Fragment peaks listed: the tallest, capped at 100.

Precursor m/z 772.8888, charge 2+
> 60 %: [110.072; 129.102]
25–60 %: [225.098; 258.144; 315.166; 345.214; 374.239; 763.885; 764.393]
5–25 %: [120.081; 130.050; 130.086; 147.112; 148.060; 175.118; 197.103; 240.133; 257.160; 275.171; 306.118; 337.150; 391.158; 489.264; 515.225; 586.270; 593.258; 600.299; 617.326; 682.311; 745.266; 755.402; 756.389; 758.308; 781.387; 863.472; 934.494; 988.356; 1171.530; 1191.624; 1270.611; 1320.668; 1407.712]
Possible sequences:
- HSEKEAVFQDVQK 0.99
Modified residues: none
Elemental formula: C67H105N19O23
Theoretical neutral mass: 1543.7631 Da
Error: -0.0 ppm
Cleavages seen: 11 of 12
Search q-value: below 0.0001
From protein: Uncharacterized protein (DPMN_101509, A0A9D4R964)
Species: Dreissena polymorpha
Precursor neutral mass: 1543.763 Da
Order not shown by the fragments: K4-E5
What each peak is: y1 (147.112), y2 (275.171), y3 (374.239), y4 (489.264), y5 (617.326), y6 (764.393), y7 (863.472), y8 (934.494), y10 (1191.624), y11 (1320.668), y12 (1407.712), b2 (225.098), b6 (682.311), b7 (781.387), b10 (1171.530), b10^2 (586.270), b11 (1270.611), y1-H2O (129.102), y1-NH3 (130.086), y2-H2O (257.160), y2-NH3 (258.144), y5-NH3 (600.299), b5-H2O (593.258), a2 (197.103), precursor-H2O^2 (763.885), int. FQD (391.158), imm H (110.072), imm F (120.081)

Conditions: The specimen is from Dreissena polymorpha. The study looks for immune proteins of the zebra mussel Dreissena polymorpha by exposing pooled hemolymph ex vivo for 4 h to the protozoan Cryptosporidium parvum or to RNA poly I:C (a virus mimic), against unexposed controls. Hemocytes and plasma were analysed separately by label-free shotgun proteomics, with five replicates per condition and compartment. Digestion: trypsin. Measurements were performed with Q Exactive HF as the instrument.